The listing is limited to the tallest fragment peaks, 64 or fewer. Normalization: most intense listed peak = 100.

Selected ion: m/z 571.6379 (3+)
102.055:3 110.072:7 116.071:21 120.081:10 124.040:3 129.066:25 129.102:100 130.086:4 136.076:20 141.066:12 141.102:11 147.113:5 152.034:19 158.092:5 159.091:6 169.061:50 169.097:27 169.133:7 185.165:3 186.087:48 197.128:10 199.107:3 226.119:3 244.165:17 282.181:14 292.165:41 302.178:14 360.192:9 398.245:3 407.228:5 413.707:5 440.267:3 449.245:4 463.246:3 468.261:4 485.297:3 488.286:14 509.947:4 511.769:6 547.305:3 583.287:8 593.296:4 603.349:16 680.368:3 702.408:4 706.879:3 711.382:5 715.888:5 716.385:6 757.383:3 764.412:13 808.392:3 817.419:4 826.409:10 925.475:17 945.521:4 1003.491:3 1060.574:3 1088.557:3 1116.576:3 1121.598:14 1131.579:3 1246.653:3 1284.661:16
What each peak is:
- 116.071: y1 +P
- 244.165: y2 +K
- 407.228: y3 +Y
- 603.349: y5 +PV
- 302.178: y5++
- 1060.574: y9
- 1246.653: y10 +W
- 680.368: y11++ +L
- 715.888: y12++ +A
- 764.412: y13++ +P
- 509.947: y13+++
- 186.087: b2 +GQ
- 488.286: y4-H2O
- 706.879: y12-H2O++
- 169.061: b2-NH3
- 449.245: b5-H2O
- 158.092: a2
- 282.181: int. PAL
- 360.192: int. PVY
- 468.261: int. PALW
- 583.287: int. PALWD
- 711.382: int. PALWDK
- 136.076: Y immonium
- 159.091: W immonium
- 716.385: y12++ iso1
Candidate peptides: {"GQPALWDKDVPVYKP": 0.99}
Elemental formula: C81H121N19O22 | Explained intensity: 42% | Source protein: Choline dehydrogenase, mitochondrial (CHDH, Q8NE62) | Protein's organism: Homo sapiens | Precursor neutral mass: 1711.892 Da | Specificity: one end was not made by the enzyme | Order taken from the database: G1-Q2, D7-V10, P11-V12

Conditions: The sample was obtained from Homo sapiens. The sample: material: brain; extract: sarkosyl-insoluble fraction; method: label-free LC-MS/MS, Q Exactive Plus. Cleaved with trypsin. Fragmentation was carried out by HCD.